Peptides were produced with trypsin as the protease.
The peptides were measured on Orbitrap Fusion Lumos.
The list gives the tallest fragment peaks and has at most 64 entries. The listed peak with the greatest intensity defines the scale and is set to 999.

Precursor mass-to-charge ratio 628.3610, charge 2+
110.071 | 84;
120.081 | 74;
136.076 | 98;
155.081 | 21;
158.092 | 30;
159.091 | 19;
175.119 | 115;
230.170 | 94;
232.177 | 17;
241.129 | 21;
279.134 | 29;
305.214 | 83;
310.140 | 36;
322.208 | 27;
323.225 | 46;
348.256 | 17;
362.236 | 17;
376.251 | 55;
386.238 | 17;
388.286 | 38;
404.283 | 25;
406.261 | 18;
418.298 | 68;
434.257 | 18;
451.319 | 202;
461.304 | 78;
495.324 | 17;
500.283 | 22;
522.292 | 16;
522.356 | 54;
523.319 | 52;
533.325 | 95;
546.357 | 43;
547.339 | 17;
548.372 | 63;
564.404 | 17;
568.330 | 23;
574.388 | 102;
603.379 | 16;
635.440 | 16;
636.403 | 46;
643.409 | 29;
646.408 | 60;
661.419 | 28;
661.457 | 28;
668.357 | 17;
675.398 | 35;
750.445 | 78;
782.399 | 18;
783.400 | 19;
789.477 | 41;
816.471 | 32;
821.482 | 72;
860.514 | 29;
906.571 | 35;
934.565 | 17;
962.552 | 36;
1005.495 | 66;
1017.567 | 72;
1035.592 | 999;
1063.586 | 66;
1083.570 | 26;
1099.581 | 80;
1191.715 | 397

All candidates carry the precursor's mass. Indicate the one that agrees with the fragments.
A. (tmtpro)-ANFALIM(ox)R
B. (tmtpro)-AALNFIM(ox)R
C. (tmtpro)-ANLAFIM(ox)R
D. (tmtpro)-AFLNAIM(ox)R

D, sequence (tmtpro)-AFLNAIM(ox)R. Matched b and y ions stand at 4 for A, 4 for B, 5 for C and 7 for D.

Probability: 0.99
Peak annotations: 175.119 y1, 376.251 b1, 523.319 b2, 636.403 b3, 750.445 b4, 821.482 b5, 934.565 b6, 158.092 y1-NH3, 816.471 y7-CH4SO, 1063.586 b7-H2O, 348.256 a1, 495.324 a2, 906.571 a6, 120.081 imm. F, 305.214 intact tag